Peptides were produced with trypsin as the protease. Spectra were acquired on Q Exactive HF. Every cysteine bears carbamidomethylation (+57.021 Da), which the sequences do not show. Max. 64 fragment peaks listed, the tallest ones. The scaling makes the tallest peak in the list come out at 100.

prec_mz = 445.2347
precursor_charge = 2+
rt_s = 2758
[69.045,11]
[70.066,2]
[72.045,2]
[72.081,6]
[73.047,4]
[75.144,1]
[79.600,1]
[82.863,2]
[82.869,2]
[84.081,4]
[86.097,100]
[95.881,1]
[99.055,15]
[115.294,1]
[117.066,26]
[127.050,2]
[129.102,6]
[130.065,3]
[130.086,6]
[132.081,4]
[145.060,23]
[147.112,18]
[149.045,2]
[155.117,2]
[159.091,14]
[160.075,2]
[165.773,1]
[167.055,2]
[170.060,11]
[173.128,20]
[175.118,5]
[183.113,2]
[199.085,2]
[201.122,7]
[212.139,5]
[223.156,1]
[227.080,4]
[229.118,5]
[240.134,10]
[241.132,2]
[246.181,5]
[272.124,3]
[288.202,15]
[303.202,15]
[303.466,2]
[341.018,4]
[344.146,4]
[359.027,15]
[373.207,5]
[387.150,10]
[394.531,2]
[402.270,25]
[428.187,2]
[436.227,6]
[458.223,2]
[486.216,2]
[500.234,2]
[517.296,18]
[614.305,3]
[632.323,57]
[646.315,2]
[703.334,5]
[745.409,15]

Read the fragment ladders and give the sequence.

The precursor appears at m/z 445.2347 with charge 2+; its neutral mass is 888.455 Da.

y series, C-terminal end first, starting from the mass of water plus a proton (19.018):
y1 147.112: +128.094 = K
y2 246.181: +99.069 = V
y3 303.202: +57.021 = G
y4 402.270: +99.068 = V
y5 517.296: +115.026 = D
y6 632.323: +115.027 = D
y7 745.409: +113.086 = L/I
From the final y ion to the full peptide (MH+): 144.05 = maybe G + S; order not shown

From these steps alone: [gap 144.05]LDDVGVK. L stands for leucine or isoleucine, which have the same mass.

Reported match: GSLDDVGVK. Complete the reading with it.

The gap of 144.05 is GS, calculated 144.053.
The peptide's calculated mass is 888.455 Da.

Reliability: 0.99
Annotated peaks:
| m/z | ion |
|---|---|
| 72.081 | imm V |
| 84.081 | imm K-NH3 |
| 86.097 | imm L/I |
| 117.066 | a2 |
| 127.050 | b2-H2O |
| 129.102 | y1-H2O |
| 130.086 | y1-NH3 |
| 145.060 | b2 |
| 147.112 | y1 |
| 173.128 | internal-SL-CO |
| 183.113 | internal-SL-H2O |
| 201.122 | internal-SL |
| 229.118 | internal-LD |
| 240.134 | b3-H2O |
| 246.181 | y2 |
| 272.124 | internal-DVG |
| 303.202 | y3 |
| 344.146 | internal-LDD |
| 373.207 | y7++ |
| 387.150 | internal-DDVG |
| 402.270 | y4 |
| 436.227 | prec-H2O++ |
| 517.296 | y5 |
| 632.323 | y6 |
| 745.409 | y7 |